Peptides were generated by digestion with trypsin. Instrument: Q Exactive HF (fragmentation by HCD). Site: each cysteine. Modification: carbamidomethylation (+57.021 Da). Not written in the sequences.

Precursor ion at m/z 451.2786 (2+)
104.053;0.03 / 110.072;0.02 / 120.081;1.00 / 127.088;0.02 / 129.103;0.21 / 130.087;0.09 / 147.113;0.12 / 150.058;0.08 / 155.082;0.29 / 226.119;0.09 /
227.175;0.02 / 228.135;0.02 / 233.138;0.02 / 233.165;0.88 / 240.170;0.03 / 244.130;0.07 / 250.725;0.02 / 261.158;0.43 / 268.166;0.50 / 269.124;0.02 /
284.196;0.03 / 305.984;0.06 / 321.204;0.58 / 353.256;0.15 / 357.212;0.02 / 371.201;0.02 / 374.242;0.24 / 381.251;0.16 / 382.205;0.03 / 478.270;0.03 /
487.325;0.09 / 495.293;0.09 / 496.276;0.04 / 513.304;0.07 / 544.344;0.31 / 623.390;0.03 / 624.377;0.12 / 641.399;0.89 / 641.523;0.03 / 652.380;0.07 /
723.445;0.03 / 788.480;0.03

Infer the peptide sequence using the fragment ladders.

The precursor at m/z 451.2786, charge 2+, has a neutral mass of 900.543 Da.

Series: y; read from: C-terminus; start: water plus a proton (19.018):
y1 147.113: +128.095 = K
y3 374.242: +227.129 = a gap that may be A + R, or L/I + N, or Q + V (this step gives no order)
y4 487.325: +113.083 = L/I
y5 544.344: +57.019 = G
y7 788.480: +244.136 = a gap that may be F + P, or L/I + M (this step gives no order)
Delta (MH+ - last y): 113.07 = L/I

The b-ion series, read from the N-terminus, with a start of 1.007 (one proton):
b2 261.158: +260.151 = a gap that may be F + L/I (this step gives no order)
b(n) 641.399: +380.241 = a gap (residues unknown)
MH+ - H2O - last b ion: 242.14 = a gap that may be E + L/I, or K + N (this step gives no order)

Given the precursor mass, the b ion at 261.158 and the y ion at 788.480 break bonds that are 147.08 apart: F
Given the precursor mass, the b ion at 261.158 and the y ion at 544.344 break bonds that are 97.06 apart: P
Given the precursor mass, the b ion at 641.399 and the y ion at 374.242 break bonds that are 113.08 apart: L/I
Given the precursor mass, the b ion at 641.399 and the y ion at 147.113 break bonds that are 114.05 apart: N

Calculated mass 900.543 Da; matched peptide IFPGIINK. These steps cannot tell L from I.

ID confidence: confident
Explained peaks:
* 120.081 = imm F
* 127.088 = int. PG-28
* 129.103 = y1-18
* 130.087 = y1-17
* 147.113 = y1
* 155.082 = int. PG
* 227.175 = int. II
* 228.135 = int. IN
* 233.165 = a2
* 244.130 = y2-17
* 261.158 = b2
* 268.166 = int. PGI
* 284.196 = int. GII
* 321.204 = y6^2+
* 357.212 = y3-17
* 374.242 = y3
* 381.251 = int. PGII
* 487.325 = y4
* 495.293 = int. PGIIN
* 544.344 = y5
* 623.390 = b6-18
* 624.377 = y6-17
* 641.399 = b6
* 788.480 = y7